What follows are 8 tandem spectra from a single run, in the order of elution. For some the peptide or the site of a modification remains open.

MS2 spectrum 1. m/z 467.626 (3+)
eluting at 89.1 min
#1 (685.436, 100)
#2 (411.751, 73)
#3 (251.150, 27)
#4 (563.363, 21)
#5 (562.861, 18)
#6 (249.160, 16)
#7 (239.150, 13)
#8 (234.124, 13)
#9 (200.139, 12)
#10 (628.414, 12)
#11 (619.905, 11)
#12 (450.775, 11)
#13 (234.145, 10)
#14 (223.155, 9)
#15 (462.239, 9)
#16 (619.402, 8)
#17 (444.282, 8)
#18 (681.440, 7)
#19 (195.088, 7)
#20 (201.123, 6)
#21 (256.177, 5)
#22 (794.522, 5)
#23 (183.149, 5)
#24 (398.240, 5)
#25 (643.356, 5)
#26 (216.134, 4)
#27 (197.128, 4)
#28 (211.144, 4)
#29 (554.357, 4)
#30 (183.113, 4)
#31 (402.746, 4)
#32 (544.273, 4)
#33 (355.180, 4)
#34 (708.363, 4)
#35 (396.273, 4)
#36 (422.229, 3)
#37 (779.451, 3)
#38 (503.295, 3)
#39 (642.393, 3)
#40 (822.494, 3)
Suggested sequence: YIVRPLSKPLSK (prob. 0.90)
Formula: C66H113N17O16 | Species: Chlorobaculum tepidum
Annotated peaks: 234.145 [y_2]; 444.282 [y_4]; 562.861 [y_10 2+]; 619.402 [y_11 2+]; 216.134 [y_2-H2O]; 554.357 [y_5-H2O]; 642.393 [y_6-NH3]; 249.160 [a_2]; 563.363 [y_10 2+ 13C]; 619.905 [y_11 2+ 13C]

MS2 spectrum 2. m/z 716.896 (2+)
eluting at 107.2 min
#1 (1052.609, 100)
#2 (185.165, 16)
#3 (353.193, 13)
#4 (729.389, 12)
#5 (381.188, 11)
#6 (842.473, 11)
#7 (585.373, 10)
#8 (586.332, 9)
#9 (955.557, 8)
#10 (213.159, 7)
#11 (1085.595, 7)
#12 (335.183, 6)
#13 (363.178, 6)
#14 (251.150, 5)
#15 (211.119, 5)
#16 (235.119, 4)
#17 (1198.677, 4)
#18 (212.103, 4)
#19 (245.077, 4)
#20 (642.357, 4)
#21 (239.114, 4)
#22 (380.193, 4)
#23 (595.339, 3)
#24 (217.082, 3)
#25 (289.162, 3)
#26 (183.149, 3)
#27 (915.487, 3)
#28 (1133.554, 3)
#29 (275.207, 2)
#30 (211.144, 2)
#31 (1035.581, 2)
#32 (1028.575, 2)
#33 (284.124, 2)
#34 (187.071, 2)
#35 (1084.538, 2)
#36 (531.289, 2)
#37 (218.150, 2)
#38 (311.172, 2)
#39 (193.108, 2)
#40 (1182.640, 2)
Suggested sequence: LHEHEIIETLAK (prob. 0.90)
Formula: C64H105N17O20 | Species: Chlorobaculum tepidum
Annotated peaks: 218.150 [y_2]; 1182.640 [y_10]; 251.150 [b_2]; 380.193 [b_3]; 1035.581 [y_9-H2O]; 1084.538 [b_9-H2O]

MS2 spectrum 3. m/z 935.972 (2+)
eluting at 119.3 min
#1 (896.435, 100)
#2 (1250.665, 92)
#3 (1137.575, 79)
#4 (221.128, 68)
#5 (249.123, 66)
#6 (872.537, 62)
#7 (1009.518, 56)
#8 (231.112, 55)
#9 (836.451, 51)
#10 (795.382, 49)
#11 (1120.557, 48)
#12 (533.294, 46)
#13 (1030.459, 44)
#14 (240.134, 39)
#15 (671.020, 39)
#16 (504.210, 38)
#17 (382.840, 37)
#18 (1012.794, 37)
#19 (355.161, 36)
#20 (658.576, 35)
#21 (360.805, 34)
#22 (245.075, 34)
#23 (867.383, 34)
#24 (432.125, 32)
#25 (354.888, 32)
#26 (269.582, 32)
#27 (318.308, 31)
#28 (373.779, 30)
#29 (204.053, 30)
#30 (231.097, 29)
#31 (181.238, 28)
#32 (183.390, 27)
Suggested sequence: FTEGSVIQITFDEKEK (prob. 0.90)
Formula: C84H131N19O29 | Species: Chlorobaculum tepidum
Annotated peaks: 533.294 [y_4]; 795.382 [y_6]; 896.435 [y_7]; 1009.518 [y_8]; 1137.575 [y_9]; 1250.665 [y_10]; 249.123 [b_2]; 1120.557 [y_9-NH3]; 231.112 [b_2-H2O]; 504.210 [b_5-H2O]; 221.128 [a_2]; 231.097 [internal TE]; 245.075 [internal DE]

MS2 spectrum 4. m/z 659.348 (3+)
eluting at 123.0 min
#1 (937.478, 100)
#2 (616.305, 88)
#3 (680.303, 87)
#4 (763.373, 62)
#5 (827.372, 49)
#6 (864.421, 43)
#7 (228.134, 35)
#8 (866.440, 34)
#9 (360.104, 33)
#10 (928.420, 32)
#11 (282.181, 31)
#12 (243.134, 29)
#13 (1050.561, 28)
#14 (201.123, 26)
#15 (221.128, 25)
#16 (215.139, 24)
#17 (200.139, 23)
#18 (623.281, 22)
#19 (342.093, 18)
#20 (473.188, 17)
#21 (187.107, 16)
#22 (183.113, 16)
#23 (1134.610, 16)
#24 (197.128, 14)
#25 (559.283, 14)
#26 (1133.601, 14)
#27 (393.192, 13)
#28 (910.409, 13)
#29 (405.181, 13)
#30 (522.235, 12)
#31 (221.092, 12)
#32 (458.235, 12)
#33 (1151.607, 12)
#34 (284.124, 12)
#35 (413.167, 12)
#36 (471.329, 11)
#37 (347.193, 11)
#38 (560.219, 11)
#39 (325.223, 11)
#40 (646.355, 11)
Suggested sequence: LNLEDKEGIDNLFKAEK (prob. 0.60)
Annotated peaks: 347.193 [y_3]; 1134.610 [y_10]; 228.134 [b_2]; 866.440 [y_15-NH3 2+]; 200.139 [a_2]
Probably mixed in: KPVASYYGALTFGTEAM[+15.9949]R, 3+, precursor 660.00. Ions: 325.223 [b_3]; 393.192 [y_3]; 522.235 [y_4]; 623.281 [y_5]; 646.355 [b_6]; 680.303 [y_6]; 827.372 [y_7]; 928.420 [y_8]; 937.478 [b_9]; 1050.561 [b_10]; 1151.607 [b_11]

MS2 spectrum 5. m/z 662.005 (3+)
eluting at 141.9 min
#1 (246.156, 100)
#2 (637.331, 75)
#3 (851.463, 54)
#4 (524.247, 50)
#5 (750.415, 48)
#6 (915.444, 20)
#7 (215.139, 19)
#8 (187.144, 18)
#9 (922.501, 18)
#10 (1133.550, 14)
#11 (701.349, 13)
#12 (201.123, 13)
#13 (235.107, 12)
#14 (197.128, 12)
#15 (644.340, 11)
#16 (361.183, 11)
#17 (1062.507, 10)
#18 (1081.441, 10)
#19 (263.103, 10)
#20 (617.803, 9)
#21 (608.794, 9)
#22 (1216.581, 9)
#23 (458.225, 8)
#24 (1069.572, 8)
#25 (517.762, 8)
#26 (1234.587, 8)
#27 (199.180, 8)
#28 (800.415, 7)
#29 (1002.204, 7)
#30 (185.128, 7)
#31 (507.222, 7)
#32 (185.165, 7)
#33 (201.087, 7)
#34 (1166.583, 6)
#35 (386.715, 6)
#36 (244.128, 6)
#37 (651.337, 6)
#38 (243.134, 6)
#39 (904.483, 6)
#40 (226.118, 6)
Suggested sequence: KDKAEEVDFATLLYDAR (prob. 0.99)
Formula: C88H138N22O30 | Species: Chlorobaculum tepidum
Annotated peaks: 246.156 [y_2]; 361.183 [y_3]; 524.247 [y_4]; 637.331 [y_5]; 750.415 [y_6]; 851.463 [y_7]; 922.501 [y_8]; 1069.572 [y_9]; 244.128 [b_2]; 701.349 [b_6]; 800.415 [b_7]; 915.444 [b_8]; 458.225 [b_8 2+]; 1062.507 [b_9]; 1133.550 [b_10]; 1234.587 [b_11]; 617.803 [b_11 2+]; 507.222 [y_4-NH3]; 904.483 [y_8-H2O]; 1166.583 [y_10-H2O]; 226.118 [b_2-H2O]; 1216.581 [b_11-H2O]; 608.794 [b_11-H2O 2+]; 187.144 [internal TL-CO]; 197.128 [internal TL-H2O]; 201.087 [internal AE]; 215.139 [internal TL]; 235.107 [internal DF-CO]; 263.103 [internal DF]

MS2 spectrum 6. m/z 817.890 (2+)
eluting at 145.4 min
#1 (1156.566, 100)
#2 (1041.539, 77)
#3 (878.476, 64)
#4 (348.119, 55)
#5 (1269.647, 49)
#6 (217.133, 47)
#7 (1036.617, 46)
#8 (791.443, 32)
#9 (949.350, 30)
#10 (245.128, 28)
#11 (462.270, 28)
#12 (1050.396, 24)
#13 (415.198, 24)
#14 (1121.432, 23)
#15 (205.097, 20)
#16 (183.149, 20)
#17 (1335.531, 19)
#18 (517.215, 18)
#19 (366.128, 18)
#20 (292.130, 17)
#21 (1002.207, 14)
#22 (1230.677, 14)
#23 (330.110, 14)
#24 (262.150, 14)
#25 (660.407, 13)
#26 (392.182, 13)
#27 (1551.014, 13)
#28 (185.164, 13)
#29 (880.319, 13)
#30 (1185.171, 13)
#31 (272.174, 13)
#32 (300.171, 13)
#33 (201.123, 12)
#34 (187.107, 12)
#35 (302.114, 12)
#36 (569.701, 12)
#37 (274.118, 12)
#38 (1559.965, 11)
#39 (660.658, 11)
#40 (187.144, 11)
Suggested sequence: DSYLDYSMSVIVSR (prob. 0.99)
Formula: C71H111N17O25S | Species: Chlorobaculum tepidum
Annotated peaks: 262.150 [y_2]; 660.407 [y_6]; 791.443 [y_7]; 878.476 [y_8]; 1041.539 [y_9]; 1156.566 [y_10]; 1269.647 [y_11]; 366.128 [b_3]; 348.119 [b_3-H2O]; 187.107 [internal SV]; 392.182 [internal YLD]

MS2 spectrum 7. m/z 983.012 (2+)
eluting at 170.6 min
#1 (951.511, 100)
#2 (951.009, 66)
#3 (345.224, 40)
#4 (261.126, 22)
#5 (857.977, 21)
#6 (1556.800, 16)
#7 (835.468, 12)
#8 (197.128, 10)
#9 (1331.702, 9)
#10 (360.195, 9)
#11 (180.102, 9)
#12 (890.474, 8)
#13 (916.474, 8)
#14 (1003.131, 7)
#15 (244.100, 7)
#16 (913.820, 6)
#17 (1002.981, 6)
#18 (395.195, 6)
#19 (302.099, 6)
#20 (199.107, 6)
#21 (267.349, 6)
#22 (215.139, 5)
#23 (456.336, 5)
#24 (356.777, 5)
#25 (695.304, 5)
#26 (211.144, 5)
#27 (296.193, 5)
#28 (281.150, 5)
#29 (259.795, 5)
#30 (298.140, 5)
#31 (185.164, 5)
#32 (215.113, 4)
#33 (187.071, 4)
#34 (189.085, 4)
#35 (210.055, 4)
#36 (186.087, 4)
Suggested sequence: ADLM[+15.9949]GIIREDLVYDLGR (prob. 0.60)
Annotated peaks: 345.224 [y_3]; 835.468 [y_7]; 187.071 [b_2]; 215.113 [y_2-NH3]; 1331.702 [y_11-NH3]; 1556.800 [b_14-CH4SO]; 951.009 [precursor-CH4SO 2+]; 951.511 [precursor-CH4SO 2+ 13C]

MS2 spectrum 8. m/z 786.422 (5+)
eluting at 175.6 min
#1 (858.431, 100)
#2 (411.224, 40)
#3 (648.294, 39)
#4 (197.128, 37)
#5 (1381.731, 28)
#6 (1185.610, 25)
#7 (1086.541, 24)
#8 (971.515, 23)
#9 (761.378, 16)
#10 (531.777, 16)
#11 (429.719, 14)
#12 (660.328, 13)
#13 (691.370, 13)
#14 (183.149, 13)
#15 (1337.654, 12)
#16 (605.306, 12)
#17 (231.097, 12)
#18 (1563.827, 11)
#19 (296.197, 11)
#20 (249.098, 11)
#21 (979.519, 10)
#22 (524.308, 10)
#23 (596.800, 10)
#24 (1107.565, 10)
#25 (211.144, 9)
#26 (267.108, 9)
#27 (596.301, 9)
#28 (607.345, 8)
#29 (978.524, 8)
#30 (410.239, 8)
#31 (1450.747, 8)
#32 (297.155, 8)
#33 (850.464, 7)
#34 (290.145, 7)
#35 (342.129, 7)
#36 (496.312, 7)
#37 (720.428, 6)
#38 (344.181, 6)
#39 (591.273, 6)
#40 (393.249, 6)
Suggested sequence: EHGITNVLALRGDKPADITTLEEATKDFPHAIDLVK (prob. 0.60)
Annotated peaks: 267.108 [b_2]; 249.098 [b_2-H2O]

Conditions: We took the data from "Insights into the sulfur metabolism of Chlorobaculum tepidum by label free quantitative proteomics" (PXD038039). The material is from Chlorobaculum tepidum TLS. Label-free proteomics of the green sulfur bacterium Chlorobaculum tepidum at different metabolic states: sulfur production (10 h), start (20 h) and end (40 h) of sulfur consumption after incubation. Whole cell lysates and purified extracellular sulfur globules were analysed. Recorded for this sample: material: whole cell lysate; time: 20 hours post incubation. Peptides were generated by digestion with trypsin. Frag. method: HCD.